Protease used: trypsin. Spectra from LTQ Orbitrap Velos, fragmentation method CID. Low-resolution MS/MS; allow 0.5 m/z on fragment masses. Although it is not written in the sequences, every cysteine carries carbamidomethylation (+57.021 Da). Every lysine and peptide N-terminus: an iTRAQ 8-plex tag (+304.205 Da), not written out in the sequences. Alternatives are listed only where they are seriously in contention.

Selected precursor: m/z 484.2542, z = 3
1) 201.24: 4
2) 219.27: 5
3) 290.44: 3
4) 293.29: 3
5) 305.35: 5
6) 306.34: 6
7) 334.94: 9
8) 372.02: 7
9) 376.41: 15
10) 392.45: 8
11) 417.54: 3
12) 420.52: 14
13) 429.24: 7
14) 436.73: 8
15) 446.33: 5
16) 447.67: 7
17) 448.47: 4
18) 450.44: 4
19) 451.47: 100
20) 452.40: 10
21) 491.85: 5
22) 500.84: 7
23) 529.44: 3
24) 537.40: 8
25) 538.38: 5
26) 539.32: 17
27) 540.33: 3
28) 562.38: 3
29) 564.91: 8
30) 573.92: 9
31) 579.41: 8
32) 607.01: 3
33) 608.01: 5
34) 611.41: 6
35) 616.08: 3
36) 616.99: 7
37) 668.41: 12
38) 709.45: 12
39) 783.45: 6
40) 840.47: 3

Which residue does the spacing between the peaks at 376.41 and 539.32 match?
The difference is 162.91, which corresponds to tyrosine (Y), residue mass 163.06.

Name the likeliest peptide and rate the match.
AYEDGCK, 99%

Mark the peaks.
* 306.34 = y2++
* 334.94 = y3++ or b3++
* 376.41 = b1
* 392.45 = y4++ or b4++
* 420.52 = b5++
* 451.47 = y1
* 452.40 = y1 13C
* 500.84 = b6++
* 539.32 = b2
* 540.33 = b2 13C
* 611.41 = y2
* 668.41 = y3 or b3
* 840.47 = b5

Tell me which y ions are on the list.
y1 and y2.

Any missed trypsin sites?
Missed cleavages: none.